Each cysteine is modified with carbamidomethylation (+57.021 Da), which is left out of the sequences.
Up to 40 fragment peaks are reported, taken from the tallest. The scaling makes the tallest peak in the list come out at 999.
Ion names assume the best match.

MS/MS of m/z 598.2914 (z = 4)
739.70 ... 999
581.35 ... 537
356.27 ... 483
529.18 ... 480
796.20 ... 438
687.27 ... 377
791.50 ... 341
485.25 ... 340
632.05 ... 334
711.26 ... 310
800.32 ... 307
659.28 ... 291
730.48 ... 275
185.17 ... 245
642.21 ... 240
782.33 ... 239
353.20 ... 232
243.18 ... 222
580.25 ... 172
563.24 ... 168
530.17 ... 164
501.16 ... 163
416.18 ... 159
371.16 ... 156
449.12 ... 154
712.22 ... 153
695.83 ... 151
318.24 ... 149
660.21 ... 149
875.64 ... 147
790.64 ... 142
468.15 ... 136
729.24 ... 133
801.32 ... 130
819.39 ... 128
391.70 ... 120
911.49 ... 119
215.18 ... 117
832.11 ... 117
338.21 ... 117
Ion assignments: 318.24 y3 +GNK | 449.12 y4 +M | 659.28 y6 +PI | 911.49 y8 +HD | 581.35 y10²⁺ +SY | 632.05 y11²⁺ +T | 695.83 y12²⁺ +Q | 739.70 y13²⁺ +S | 796.20 y14²⁺ +L | 416.18 b3 +HYD | 529.18 b4 +L | 729.24 b6 +LS | 800.32 b7 +A | 782.33 b7-H2O | 501.16 a4 or b9²⁺ | 530.17 b4 isotope | 660.21 y6 isotope | 801.32 b7 isotope
Match: HYDLLSALSQTSYHDPIMGNK 99%
Mods: none
Molecular formula: C105H160N28O34S
Calculated monoisotopic mass: 2389.1372 Da
Bonds covered: 12 of 20
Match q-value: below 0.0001
Protein: Protein furry homolog-like (FRYL, O94915)
Location: 1887-1907
Observed mass: 2389.136 Da
Residues the ladder does not order: H1-D3, L5-S6, S12-Y13, H14-D15, P16-I17, G19-K21

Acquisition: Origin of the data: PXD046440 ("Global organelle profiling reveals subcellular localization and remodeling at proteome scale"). Organisms in this study: Homo sapiens and Human coronavirus OC43. Enzyme: trypsin. MS instrument: Orbitrap Fusion Lumos | fragmentation: HCD. MS2 resolution: low (0.5 m/z tolerance).